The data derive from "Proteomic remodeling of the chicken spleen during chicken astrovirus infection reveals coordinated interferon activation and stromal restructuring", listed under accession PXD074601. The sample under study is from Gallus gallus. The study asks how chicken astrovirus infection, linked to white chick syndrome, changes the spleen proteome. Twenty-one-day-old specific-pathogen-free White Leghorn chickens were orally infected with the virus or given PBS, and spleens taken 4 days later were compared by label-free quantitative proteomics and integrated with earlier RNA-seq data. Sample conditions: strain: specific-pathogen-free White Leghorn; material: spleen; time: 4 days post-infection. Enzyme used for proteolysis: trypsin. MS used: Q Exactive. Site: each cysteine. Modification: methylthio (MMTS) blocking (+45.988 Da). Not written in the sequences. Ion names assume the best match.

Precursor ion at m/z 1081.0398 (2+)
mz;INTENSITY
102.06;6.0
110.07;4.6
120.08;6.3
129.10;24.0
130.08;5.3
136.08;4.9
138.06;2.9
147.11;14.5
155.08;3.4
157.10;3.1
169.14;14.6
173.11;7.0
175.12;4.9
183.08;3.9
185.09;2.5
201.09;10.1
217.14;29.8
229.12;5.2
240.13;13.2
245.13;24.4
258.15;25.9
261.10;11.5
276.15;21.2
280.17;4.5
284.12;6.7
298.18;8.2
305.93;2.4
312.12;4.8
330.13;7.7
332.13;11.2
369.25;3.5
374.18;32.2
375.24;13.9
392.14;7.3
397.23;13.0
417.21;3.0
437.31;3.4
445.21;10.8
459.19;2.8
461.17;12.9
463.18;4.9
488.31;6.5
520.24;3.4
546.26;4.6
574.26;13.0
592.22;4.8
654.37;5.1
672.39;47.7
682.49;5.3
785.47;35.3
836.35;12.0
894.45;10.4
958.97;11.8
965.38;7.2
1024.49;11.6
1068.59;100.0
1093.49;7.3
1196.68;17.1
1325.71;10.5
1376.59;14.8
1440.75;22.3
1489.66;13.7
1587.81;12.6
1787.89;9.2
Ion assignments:
- 147.11: y1+ +K
- 276.15: y2+ +E
- 488.31: y4+ +LV
- 672.39: y6+ +PS
- 785.47: y7+ +L
- 1068.59: y10+ +PAD
- 1196.68: y11+ +K
- 1325.71: y12+ +E
- 1440.75: y13+ +D
- 1587.81: y14+ +F
- 1787.89: y16+ +AE
- 894.45: y16++
- 958.97: y17++ +E
- 1024.49: y18++ +M
- 374.18: b3+ +IME
- 445.21: b4+ +A
- 574.26: b5+ +E
- 836.35: b7+ +FD
- 965.38: b8+ +E
- 1093.49: b9+ +K
- 1376.59: b12+ +PAD
- 1489.66: b13+ +L
- 129.10: y1-H2O+
- 258.15: y2-H2O+
- 654.37: y12-H2O++
- 217.14: a2+
- 417.21: a4+
- 546.26: a5+
- 157.10: internal PS-CO
- 185.09: internal PS
- 229.12: internal DL
- 280.17: internal LPS-H2O
- 284.12: internal PAD
- 298.18: internal LPS
- 330.13: internal EAE
- 332.13: internal MEA
- 392.14: internal EFD
- 463.18: internal AEFD
- 520.24: internal FDEK
- 102.06: Imm-E
- 120.08: Imm-F
Plausible peptides:
* IMEAEFDEKPADLPSLVEK: confident
Modified residues: none; Calculated mass: 2160.0660 Da; Error: -0.5 ppm; Share of listed intensity explained: 77%; Backbone bonds with an ion: 14 of 18; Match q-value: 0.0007; From protein: Albumin (ALB, P19121); Residues: 318-336; Taxon: Gallus gallus; Order not shown by the fragments: P10-D12, P14-S15, L16-V17